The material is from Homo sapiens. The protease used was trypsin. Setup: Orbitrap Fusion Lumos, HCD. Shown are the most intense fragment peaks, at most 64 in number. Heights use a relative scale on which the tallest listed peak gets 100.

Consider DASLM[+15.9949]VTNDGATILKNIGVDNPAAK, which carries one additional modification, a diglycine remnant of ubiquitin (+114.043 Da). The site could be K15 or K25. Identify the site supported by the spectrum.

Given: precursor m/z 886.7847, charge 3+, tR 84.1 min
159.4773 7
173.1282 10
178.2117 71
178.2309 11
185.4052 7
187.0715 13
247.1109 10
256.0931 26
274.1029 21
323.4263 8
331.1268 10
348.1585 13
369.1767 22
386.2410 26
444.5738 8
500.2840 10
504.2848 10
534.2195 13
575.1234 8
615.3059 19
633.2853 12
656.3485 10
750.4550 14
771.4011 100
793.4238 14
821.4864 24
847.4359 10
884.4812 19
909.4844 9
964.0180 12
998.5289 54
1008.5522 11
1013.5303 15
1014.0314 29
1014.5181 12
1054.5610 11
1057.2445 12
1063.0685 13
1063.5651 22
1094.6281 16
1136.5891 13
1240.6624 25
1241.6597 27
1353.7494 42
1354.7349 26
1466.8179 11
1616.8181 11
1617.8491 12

The site is K15, and the peptide is written DASLM[+15.9949]VTNDGATILK[+114.0429]NIGVDNPAAK. The site that agrees with y4 at 386.2410, y8 at 771.4011 and y9 at 884.4812 is K15 and not K25.

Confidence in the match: very high
Ion assignments: 187.0715 = b2, 247.1109 = int(M[+15.9949]V), 256.0931 = b3-H2O, 274.1029 = b3, 331.1268 = int(TND), 348.1585 = int(SLM[+15.9949]), 369.1767 = b4-H2O, 386.2410 = y4, 500.2840 = y5, 534.2195 = b5, 615.3059 = y6, 633.2853 = b6, 771.4011 = y8, 884.4812 = y9, 998.5289 = y10, 1013.5303 = y19^2, 1014.0314 = y19^2+i, 1054.5610 = y20-NH3^2, 1063.0685 = y20^2, 1063.5651 = y20^2+i, 1136.5891 = y21^2, 1240.6624 = y11, 1241.6597 = y11+i, 1353.7494 = y12, 1466.8179 = y13